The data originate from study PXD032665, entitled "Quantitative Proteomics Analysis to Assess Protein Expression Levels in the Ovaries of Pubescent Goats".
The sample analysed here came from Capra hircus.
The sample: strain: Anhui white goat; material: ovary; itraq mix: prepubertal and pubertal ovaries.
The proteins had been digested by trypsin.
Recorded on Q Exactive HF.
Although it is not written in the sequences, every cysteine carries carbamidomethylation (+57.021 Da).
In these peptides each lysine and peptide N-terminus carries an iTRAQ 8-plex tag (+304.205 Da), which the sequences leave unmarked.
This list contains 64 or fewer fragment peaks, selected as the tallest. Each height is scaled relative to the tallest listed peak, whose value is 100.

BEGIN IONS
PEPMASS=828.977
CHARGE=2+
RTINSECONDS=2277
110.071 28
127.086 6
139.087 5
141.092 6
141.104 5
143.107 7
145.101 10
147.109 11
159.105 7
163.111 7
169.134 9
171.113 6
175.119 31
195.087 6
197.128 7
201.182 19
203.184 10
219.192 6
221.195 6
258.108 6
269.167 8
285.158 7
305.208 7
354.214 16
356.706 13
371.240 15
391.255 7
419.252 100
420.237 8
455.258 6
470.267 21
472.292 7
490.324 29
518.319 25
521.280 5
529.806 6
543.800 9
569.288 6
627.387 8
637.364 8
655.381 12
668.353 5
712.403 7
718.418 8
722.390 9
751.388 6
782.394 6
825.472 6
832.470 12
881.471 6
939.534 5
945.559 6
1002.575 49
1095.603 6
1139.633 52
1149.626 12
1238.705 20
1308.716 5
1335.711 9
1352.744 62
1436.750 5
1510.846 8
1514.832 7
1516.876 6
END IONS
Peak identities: 110.071 is Imm-H; 169.134 is PV-CO internal; 171.113 is GI internal; 175.119 is y1+; 195.087 is HG internal; 197.128 is PV internal; 285.158 is GIN internal; 354.214 is y3-NH3+; 371.240 is y3+; 391.255 is a1+; 419.252 is b1+; 455.258 is y4-NH3+; 470.267 is b6++; 472.292 is y4+; 490.324 is a2+; 518.319 is b2+; 543.800 is b7++; 627.387 is a3+; 637.364 is b3-H2O+; 655.381 is b3+; 712.403 is b4+; 718.418 is y6+; 825.472 is b5+; 832.470 is y7+; 939.534 is b6+; 945.559 is y8+; 1002.575 is y9+; 1139.633 is y10+; 1238.705 is y11+
Likeliest peptide: NVHGINFVTPVR
Match confidence: 99%
Modified residues: only the fixed ones | Explained intensity: 62% | Cleavages seen: 10 of 11 | Precursor neutral mass: 1655.939 Da